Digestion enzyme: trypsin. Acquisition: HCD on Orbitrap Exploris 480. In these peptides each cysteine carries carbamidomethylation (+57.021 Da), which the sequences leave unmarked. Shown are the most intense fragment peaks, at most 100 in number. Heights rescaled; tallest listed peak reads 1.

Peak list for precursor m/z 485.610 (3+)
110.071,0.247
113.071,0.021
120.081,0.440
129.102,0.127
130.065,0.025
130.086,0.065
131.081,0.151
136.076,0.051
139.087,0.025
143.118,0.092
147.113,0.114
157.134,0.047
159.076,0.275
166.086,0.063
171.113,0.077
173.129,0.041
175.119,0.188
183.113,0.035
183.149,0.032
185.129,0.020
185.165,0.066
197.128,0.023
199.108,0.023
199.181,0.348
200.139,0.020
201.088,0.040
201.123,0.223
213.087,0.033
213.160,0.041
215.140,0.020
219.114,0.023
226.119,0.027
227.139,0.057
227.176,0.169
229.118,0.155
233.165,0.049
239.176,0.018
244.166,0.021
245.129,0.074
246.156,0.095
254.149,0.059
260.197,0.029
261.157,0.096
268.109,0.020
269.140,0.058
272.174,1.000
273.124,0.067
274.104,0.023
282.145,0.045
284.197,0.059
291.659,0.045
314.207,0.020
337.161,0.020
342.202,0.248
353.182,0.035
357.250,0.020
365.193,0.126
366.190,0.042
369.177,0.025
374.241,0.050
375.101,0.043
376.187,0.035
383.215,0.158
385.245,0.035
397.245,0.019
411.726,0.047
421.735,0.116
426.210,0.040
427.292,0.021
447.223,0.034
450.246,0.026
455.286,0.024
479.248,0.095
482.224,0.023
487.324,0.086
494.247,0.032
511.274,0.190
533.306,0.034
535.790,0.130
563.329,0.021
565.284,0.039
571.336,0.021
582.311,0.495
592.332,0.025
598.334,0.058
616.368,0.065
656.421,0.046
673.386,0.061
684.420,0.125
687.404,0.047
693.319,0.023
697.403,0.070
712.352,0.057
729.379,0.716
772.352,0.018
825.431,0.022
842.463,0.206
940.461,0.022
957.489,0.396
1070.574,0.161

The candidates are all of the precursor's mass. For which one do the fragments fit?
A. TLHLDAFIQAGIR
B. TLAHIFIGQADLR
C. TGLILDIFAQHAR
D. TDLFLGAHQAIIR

TGLILDIFAQHAR, option C. Counting the matched b and y ions gives 2 for A, 3 for B, 17 for C and 2 for D.

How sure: 99%
Fragment annotation: y6 729.379, y5 582.311, imm(F) 120.081, y8 957.489, int(LI-CO) 199.181, b2 159.076, int(ILD) 342.202, imm(H) 110.071, int(LD-CO) 201.123, y7 842.463, y4 511.274, y1 175.119, int(LI) 227.176, y9 1070.574, y3 383.215, int(LD) 229.118, a2 131.081, y9^2 535.790, y6^2 365.193, y7^2 421.735, y8^2 479.248, y2 246.156, int(GL-CO) 143.118, int(GL) 171.113, b3-H2O 254.149, int(GLI) 284.197, y6-NH3 712.352, y5^2 291.659, y3-NH3 366.190, y5-NH3 565.284, b4 385.245, int(DIF) 376.187, int(DIFA) 447.223, y4-NH3 494.247, y10^2 592.332, int(LILD) 455.286, int(FA) 219.114, y8-NH3 940.461, y7-NH3 825.431, a3 244.166, a4 357.250, int(AQH) 337.161